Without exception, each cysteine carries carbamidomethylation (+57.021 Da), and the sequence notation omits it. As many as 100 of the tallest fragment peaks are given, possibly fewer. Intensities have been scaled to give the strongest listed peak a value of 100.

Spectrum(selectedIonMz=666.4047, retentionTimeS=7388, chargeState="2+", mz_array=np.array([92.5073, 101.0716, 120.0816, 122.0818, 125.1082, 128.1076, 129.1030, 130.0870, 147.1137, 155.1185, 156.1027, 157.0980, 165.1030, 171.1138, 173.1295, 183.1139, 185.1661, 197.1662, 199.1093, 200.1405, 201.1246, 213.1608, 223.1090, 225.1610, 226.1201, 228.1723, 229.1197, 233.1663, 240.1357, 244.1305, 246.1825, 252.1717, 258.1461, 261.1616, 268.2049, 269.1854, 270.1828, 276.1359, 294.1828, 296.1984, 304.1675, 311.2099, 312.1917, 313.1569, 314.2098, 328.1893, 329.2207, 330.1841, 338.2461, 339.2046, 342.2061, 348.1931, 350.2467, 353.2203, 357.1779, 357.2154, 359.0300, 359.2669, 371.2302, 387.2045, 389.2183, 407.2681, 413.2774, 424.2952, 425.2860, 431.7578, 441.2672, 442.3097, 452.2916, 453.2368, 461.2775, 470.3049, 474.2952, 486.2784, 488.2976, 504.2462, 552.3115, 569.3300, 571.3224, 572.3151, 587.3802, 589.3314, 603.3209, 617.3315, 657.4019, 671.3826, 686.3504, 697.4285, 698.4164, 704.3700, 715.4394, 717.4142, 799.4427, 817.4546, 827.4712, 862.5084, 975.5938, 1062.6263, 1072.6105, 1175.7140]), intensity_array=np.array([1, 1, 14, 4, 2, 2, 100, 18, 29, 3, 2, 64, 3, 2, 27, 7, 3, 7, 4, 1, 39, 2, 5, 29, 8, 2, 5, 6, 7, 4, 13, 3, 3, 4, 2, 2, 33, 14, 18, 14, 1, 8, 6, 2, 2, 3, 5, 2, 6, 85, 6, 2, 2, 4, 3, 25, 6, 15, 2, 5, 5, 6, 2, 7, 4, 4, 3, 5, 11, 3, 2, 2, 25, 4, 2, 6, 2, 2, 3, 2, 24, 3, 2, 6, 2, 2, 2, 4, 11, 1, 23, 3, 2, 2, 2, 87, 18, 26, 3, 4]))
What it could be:
1) GVLSIFQLDLVK (confidence 0.99)
Mods: none
Intensity explained: 79%
Bonds covered: 10 of 11
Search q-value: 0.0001
Precursor neutral mass: 1330.795 Da
Fragment matches: 101.0716 is Q immonium, 120.0816 is F immonium, 129.1030 is a2+, 130.0870 is y1-NH3+, 147.1137 is y1+, 157.0980 is b2+, 173.1295 is internal LS-CO, 183.1139 is internal LS-H2O, 185.1661 is internal VL-CO, 201.1246 is internal LS, 213.1608 is internal VL, 228.1723 is y2-H2O+, 229.1197 is internal LD, 233.1663 is internal IF-CO, 246.1825 is y2+, 252.1717 is b3-H2O+, 261.1616 is internal IF, 270.1828 is b3+, 276.1359 is internal FQ, 296.1984 is internal LSI-H2O, 314.2098 is internal LSI, 328.1893 is internal DLV, 329.2207 is a4+, 330.1841 is internal SIF-H2O, 339.2046 is b4-H2O+, 342.2061 is internal LDL, 348.1931 is internal SIF, 357.1779 is internal QLD, 357.2154 is b4+, 359.2669 is y3+, 389.2183 is internal IFQ, 413.2774 is internal VLSI, 431.7578 is y7++, 452.2916 is b5-H2O+, 461.2775 is internal LSIF, 470.3049 is b5+, 474.2952 is y4+, 488.2976 is y8++, 504.2462 is internal FQLD, 587.3802 is y5+, 657.4019 is p-H2O++, 697.4285 is y6-H2O+, 698.4164 is y6-NH3+, 715.4394 is y6+, 862.5084 is y7+, 975.5938 is y8+, 1062.6263 is y9+, 1175.7140 is y10+

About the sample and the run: Species listed for the study: Ixodes scapularis and Oryctolagus cuniculus. Experimental condition: extract: urea protein extract, trypsin digest. Digested with trypsin. The spectra were recorded on Q Exactive HF.